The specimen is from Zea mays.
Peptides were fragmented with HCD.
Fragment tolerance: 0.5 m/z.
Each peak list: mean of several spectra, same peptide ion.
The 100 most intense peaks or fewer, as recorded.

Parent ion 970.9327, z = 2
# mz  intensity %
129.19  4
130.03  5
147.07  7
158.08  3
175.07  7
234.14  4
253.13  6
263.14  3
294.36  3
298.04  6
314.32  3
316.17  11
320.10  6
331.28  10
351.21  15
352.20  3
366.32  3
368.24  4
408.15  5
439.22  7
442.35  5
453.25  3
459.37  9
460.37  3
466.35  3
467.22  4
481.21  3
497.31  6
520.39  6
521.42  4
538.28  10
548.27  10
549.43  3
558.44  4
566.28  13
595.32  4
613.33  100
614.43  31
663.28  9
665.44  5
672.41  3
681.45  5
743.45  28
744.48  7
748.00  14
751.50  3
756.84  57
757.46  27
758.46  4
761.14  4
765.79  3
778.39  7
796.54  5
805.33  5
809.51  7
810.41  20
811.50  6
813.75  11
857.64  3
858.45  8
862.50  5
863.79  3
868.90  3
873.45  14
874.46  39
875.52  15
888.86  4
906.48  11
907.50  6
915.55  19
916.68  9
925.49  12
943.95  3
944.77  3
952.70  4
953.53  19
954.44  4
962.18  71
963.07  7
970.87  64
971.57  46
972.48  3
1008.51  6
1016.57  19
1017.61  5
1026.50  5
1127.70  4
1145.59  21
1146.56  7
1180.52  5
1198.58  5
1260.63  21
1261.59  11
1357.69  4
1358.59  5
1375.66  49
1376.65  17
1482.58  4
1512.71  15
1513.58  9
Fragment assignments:
- y1 +R, 175.07
- y3 +GV, 331.28
- y4 +Q, 459.37
- y5 +V, 558.44
- y6 +N, 672.41
- y7 +A, 743.45
- y8 +D, 858.45
- y9 +G, 915.55
- y10 +T, 1016.57
- y11 +E, 1145.59
- y12 +D, 1260.63
- y13 +D, 1375.66
- y14 +H, 1512.71
- y14^2, 756.84
- y15^2 +I, 813.75
- y17^2 +GE, 906.48
- b3 +EGE, 316.17
- b5 +IH, 566.28
- b6 +D, 681.45
- b8 +DE, 925.49
- b9 +T, 1026.50
- b11 +GD, 1198.58
- b14 +ANV, 1482.58
- y1-NH3, 158.08
- y3-NH3, 314.32
- y4-NH3, 442.35
- y13-H2O, 1357.69
- y13-NH3, 1358.59
- y14-H2O^2, 748.00
- b5-H2O, 548.27
- b6-H2O, 663.28
- b7-H2O, 778.39
- b9-H2O, 1008.51
- b11-H2O, 1180.52
- a5, 538.28
- precursor-H2O^2, 962.18
- y4 iso1, 460.37
- b5-H2O iso1, 549.43
- y7 iso1, 744.48
- y9 iso1, 916.68
- y10 iso1, 1017.61
- y11 iso1, 1146.56
- y12 iso1, 1261.59
- y13 iso1, 1376.65
- y14 iso1, 1513.58
Proposed peptide: EGEIHDDETGDANVQGVR, 0.99
Modified residues: none
Calculated mass: 1939.8508 Da
Backbone bonds with an ion: 15 of 17
Order not fixed by the main ion series: G2-E3, G16-V17